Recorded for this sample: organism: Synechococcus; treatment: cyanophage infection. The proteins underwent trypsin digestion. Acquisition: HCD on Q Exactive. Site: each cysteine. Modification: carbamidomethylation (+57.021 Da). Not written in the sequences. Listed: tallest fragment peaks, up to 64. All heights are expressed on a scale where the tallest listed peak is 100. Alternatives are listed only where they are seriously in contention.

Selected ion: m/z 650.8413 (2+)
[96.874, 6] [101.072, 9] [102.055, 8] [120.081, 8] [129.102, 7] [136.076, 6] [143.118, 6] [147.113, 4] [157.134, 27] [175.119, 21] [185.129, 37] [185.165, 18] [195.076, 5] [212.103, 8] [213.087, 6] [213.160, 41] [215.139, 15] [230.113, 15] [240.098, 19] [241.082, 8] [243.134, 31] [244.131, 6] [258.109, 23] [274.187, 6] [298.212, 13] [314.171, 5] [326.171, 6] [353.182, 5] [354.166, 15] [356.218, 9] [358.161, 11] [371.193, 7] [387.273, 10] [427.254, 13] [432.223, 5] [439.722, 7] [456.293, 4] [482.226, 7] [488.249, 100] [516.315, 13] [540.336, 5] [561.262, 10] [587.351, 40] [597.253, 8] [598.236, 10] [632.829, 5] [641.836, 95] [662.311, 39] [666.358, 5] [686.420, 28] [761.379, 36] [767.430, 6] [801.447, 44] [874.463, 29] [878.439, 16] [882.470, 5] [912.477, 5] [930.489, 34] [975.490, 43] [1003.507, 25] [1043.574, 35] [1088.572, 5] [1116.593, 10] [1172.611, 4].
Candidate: QELEDVAELVR
How sure: 99%
Mass error: +0.8 ppm; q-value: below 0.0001
Labelled peaks: 101.07 (a1+), 102.06 (E immonium), 175.12 (y1+), 185.17 (internal LV-CO), 213.16 (internal LV), 215.14 (internal EL-CO), 230.11 (a2+), 240.10 (b2-H2O+), 241.08 (b2-NH3+), 243.13 (internal EL), 258.11 (b2+), 274.19 (y2+), 314.17 (internal AEL), 353.18 (b3-H2O+), 354.17 (b3-NH3+), 358.16 (internal LED), 371.19 (b3+), 387.27 (y3+), 482.23 (b4-H2O+), 516.32 (y4+), 587.35 (y5+), 597.25 (b5-H2O+), 598.24 (b5-NH3+), 641.84 (precursor-H2O++), 686.42 (y6+), 801.45 (y7+), 912.48 (y8-H2O+), 930.49 (y8+), 1043.57 (y9+), 1172.61 (y10+)